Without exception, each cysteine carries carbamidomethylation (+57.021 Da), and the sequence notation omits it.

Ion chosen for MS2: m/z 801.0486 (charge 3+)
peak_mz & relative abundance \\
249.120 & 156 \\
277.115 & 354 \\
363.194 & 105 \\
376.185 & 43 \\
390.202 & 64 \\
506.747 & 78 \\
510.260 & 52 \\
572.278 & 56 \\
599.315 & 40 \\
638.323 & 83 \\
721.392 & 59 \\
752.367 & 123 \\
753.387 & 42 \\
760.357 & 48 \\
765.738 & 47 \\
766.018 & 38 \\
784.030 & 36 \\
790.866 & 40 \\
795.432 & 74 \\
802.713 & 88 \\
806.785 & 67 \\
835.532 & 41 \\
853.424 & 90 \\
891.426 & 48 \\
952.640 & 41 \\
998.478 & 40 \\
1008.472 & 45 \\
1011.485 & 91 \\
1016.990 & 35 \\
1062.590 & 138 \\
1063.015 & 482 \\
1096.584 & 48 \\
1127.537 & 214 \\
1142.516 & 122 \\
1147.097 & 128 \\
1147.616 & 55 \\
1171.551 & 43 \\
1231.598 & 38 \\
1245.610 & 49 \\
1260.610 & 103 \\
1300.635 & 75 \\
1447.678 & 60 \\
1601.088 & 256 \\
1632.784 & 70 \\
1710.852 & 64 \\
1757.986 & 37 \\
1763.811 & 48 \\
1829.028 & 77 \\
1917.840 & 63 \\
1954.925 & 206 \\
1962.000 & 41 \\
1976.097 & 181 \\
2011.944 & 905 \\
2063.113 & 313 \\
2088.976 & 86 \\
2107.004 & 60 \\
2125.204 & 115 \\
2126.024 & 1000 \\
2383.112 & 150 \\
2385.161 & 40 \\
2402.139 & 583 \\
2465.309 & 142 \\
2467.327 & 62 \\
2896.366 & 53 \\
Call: FELGSSSIAHMVMGTTNQFSTR [0.99]
PTMs: none; Elemental formula: C102H161N29O34S2; Precursor error: +1.6 ppm; Backbone bonds with an ion: 13 of 21; Protein's organism: Homo sapiens; Neutral mass: 2400.124 Da; Stretches of unproven order: S5-I8, A9-V12, S20-R22
Peak annotations: a2 (249.12), b2 (277.12), y3 (363.19), b3 (390.20), y4 (510.26), y5 (638.32), y6 (752.37), y14^2+ (790.87), y7 (853.42), y9 (1011.49), y20^2+ (1063.02), y21^2+ (1127.54), y10 (1142.52), b14 (1447.68), b17 (1763.81), y18 (1954.93), y19 (2011.94), y20-H2O (2107.00)

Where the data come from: The analysed material came from Homo sapiens. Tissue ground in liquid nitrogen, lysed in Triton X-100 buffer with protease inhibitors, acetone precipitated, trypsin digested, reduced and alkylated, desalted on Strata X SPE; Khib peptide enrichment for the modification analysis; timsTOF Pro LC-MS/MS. Enzyme used for proteolysis: trypsin. The instrument was timsTOF Pro. Peaks come from MaxQuant's processed lists, in which most multiply charged fragments are given as 1+.